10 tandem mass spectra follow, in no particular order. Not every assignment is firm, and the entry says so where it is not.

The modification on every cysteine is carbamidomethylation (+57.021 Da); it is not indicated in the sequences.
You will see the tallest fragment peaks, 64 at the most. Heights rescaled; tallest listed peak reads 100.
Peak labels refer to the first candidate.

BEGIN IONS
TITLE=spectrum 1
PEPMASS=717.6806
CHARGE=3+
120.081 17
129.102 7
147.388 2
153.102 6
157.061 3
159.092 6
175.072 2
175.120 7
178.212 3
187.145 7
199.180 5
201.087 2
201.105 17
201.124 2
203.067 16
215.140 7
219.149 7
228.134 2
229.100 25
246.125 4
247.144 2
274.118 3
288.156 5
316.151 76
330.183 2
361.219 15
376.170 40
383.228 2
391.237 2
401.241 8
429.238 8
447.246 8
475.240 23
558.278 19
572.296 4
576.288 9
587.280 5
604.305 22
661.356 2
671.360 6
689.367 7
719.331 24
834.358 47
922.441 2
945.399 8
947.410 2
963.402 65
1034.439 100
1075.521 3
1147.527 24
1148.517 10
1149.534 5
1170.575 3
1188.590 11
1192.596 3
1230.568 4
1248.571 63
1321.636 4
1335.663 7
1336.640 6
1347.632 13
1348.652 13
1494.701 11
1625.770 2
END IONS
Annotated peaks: y1 175.120; y3 361.219; y5 604.305; y6 719.331; y7 834.358; y8 963.402; y9 1034.439; y10 1147.527; y11 1248.571; y12 1347.632; y13 1494.701; b2 203.067; b3 316.151; b4 429.238; y5-17 587.280; y8-18 945.399; y11-18 1230.568; a2 175.072; a3 288.156; a4 401.241; int TL-28 187.145; int AE 201.087; int PM-28 201.105; int VT 201.124; int TL 215.140; int FV-28 219.149; int PM 229.100; int FV 247.144; int PMF 376.170; int PMFV 475.240; int PMFVT 576.288; int PMFVTL 689.367; F immonium 120.081
Interpretation: SDLIPMFVTLAEDDQDSVR (99%)
Modifications: none; Backbone bonds with an ion: 14 of 18; Measured neutral mass: 2150.020 Da

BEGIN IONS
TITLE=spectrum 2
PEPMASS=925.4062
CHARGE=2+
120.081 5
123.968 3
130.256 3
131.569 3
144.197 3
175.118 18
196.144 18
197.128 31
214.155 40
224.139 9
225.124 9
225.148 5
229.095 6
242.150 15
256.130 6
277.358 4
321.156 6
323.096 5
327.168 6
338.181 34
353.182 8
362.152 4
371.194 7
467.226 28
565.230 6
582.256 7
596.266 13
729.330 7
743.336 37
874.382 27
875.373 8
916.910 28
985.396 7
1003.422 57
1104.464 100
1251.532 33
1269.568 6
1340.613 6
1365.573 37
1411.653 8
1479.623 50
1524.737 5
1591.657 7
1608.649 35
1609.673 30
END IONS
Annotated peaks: y1 175.118; y2 338.181; y3 467.226; y4 596.266; y5 743.336; y6 874.382; y7 1003.422; y8 1104.464; y9 1251.532; y10 1365.573; y11 1479.623; y12 1608.649; b2 242.150; b3 371.194; y2-17 321.156; y7-18 985.396; y12-17 1591.657; b2-18 224.139; b2-17 225.124; b3-18 353.182; b5-17 582.256; b6-17 729.330; a2 214.155; F immonium 120.081
Interpretation: QLENNFTEMFEEYR (99%)
Modifications: none; Backbone bonds with an ion: 12 of 13; Measured neutral mass: 1848.798 Da

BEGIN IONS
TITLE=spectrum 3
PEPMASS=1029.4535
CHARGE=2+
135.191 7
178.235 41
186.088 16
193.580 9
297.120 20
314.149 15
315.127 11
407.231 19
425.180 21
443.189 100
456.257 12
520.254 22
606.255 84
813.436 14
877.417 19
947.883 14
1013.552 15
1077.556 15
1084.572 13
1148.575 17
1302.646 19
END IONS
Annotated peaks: y4 520.254; y7 877.417; y9 1077.556; y10 1148.575; y4-64 456.257; y10-64 1084.572; y12-64 1302.646
Interpretation: NSMGSTNSMASLQQTPM[Oxidation]TR (60%); alternatively none of these (40%)
Measured neutral mass: 2056.892 Da

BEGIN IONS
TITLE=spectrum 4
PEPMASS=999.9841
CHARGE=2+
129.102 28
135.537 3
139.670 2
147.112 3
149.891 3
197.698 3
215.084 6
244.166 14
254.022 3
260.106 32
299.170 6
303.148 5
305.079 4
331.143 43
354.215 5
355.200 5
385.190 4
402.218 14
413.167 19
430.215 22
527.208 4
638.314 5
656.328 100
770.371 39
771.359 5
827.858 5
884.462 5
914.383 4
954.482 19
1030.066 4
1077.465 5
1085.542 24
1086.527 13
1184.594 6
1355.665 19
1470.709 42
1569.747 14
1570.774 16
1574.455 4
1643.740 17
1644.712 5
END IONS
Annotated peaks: y1 147.112; y2 244.166; y6 656.328; y7 770.371; y9 954.482; y10 1085.542; y11 1184.594; y13 1355.665; y14 1470.709; y15 1569.747; b3 260.106; b4 331.143; b5 430.215; y1-18 129.102; y3-18 355.200; y6-18 638.314; a4 303.148; a5 402.218; int AIN 299.170; int PGEE 413.167
Interpretation: GAMAVVDGNVMAINPGEEPK (99%)
Modifications: none; Backbone bonds with an ion: 12 of 19; Measured neutral mass: 1997.954 Da

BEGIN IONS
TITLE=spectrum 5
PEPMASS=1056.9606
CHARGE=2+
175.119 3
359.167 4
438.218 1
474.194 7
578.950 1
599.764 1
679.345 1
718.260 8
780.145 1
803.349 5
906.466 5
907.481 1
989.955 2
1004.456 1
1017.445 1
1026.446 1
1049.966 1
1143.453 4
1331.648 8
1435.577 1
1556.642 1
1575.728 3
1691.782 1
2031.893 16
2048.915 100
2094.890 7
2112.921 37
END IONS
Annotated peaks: y1 175.119; y7 906.466; b3 359.167; b4 474.194; b6 718.260; y13-64 1575.728; b10-64 1143.453; parent 2112.921
Interpretation: RSDDEDIM[Oxidation]NDVEFLNER (90%)
Modifications: oxidation on M8; Backbone bonds with an ion: 5 of 16; Measured neutral mass: 2111.907 Da

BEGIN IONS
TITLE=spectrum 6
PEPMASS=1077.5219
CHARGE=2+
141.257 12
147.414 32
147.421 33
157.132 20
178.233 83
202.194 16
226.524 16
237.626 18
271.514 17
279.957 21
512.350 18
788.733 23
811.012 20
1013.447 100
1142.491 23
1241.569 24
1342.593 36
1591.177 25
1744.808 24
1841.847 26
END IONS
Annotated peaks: y8 1013.447; y9 1142.491; y10 1241.569; y11 1342.593; y15 1744.808; y16 1841.847; a2 157.132
Interpretation: ALQPGMTLTVEPGCYFVDR (90%)
Modifications: only the fixed ones; Backbone bonds with an ion: 6 of 18; Measured neutral mass: 2153.029 Da

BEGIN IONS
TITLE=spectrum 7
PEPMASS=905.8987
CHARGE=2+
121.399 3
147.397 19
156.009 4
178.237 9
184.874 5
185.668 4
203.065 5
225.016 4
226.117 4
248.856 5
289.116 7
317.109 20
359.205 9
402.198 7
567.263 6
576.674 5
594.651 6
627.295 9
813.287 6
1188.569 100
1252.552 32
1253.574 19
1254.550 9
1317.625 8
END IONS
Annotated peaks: y3 359.205; y11 1252.552; b2 203.065; b3 317.109; y11-64 1188.569; a3 289.116
Interpretation: SDNIEPQATDFSM[Oxidation]PSR (90%)
Modifications: oxidation on M13; Backbone bonds with an ion: 4 of 15; Measured neutral mass: 1809.783 Da

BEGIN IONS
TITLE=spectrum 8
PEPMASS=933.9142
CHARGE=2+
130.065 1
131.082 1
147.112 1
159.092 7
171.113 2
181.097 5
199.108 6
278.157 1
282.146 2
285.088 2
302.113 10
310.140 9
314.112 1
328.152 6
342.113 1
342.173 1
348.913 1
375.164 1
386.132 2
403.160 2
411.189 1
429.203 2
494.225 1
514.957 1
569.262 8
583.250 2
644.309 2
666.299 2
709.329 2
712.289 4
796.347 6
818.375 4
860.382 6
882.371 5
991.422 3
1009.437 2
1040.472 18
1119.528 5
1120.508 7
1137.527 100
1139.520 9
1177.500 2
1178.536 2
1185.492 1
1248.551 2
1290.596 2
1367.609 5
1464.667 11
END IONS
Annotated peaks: y1 147.112; y2 278.157; y4 494.225; y6 709.329; y7 796.347; y9 1040.472; y10 1137.527; y10^2+ 569.262; y12 1367.609; y13 1464.667; b2 302.113; b3 403.160; y10-18 1119.528; y10-17 1120.508; y11-18 1248.551; b5-18 583.250; b6-18 712.289; a3 375.164; int TP-28 171.113; int TP-18 181.097; int TP 199.108; int PTE-18 310.140; int PTE 328.152; W immonium 159.092
Interpretation: WDTPTEPPFSTNSEMK (99%)
Modifications: none; Backbone bonds with an ion: 10 of 15; Measured neutral mass: 1865.814 Da

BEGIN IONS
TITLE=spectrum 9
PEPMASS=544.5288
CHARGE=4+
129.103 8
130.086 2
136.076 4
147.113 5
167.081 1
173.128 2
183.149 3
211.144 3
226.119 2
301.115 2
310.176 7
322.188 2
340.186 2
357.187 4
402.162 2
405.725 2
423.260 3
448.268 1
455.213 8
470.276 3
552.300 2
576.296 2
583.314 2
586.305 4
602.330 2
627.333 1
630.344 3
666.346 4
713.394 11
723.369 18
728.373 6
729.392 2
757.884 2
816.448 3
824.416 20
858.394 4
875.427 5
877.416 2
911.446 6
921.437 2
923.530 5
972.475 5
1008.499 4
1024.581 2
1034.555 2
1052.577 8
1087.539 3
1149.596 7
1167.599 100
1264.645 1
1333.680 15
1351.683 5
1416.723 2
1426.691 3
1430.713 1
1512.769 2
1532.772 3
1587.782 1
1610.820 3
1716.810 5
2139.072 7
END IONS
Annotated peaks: y1 147.113; y2 310.176; y3 423.260; y4 552.300; y5 666.346; y6 723.369; y7 824.416; y8 911.446; y9 1008.499; b3 357.187; b4 470.276; b6 713.394; b7^2+ 405.725; b8 923.530; b9 1052.577; b10 1167.599; b11 1264.645; b12 1351.683; y1-18 129.103; y1-17 130.086; b9-18 1034.555; b10-18 1149.596; b12-18 1333.680; a9 1024.581; int PL-28 183.149; int PL 211.144; int GNE 301.115; int PLE 340.186; int TGNE 402.162; int PLED 455.213; Y immonium 136.076
Interpretation: RAELDKPLEDPSTGNEIYK (99%)
Modifications: none; Backbone bonds with an ion: 15 of 18; Measured neutral mass: 2174.086 Da

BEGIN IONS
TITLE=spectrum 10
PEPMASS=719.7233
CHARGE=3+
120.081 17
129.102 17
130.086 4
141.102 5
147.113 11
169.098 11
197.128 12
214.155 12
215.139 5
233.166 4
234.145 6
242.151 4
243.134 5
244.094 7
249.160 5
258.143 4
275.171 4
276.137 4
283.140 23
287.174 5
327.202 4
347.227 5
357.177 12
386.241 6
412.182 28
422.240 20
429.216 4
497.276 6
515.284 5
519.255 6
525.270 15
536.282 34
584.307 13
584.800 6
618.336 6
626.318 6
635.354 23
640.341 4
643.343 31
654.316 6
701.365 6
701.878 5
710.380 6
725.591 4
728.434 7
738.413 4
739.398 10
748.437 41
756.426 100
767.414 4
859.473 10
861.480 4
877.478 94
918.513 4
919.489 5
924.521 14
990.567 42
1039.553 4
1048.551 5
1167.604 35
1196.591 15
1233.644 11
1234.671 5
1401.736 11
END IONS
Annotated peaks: y1 147.113; y2 275.171; y3 422.240; y4 536.282; y5 635.354; y6 748.437; y7 877.478; y8 990.567; y10 1233.644; y12 1401.736; y12^2+ 701.365; b3 287.174; b4 386.241; b5 515.284; b5^2+ 258.143; b6 643.343; b7 756.426; b9 924.521; b11 1167.604; b11^2+ 584.307; y1-18 129.102; y1-17 130.086; y4-17 519.255; y7-18 859.473; b5-18 497.276; b6-17 626.318; b7-18 738.413; b7-17 739.398; a7 728.434; int PA-28 141.102; int PA 169.098; int QI-28 214.155; int EI-28 215.139; int QI 242.151; int EI 243.134; int NE 244.094; int FQ 276.137; int PAN 283.140; int LVN 327.202; int VEQ 357.177; int PANE 412.182; int PANEI 525.270; F immonium 120.081
Interpretation: TGKVEQIPANEIELVNFQK (99%)
Modifications: none; Backbone bonds with an ion: 14 of 18; Measured neutral mass: 2156.148 Da

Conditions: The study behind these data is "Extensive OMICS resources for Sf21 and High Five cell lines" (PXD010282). Species listed for the study: Spodoptera frugiperda and Trichoplusia ni. The protease here was trypsin. Peaks come from MaxQuant's processed lists, in which most multiply charged fragments are given as 1+.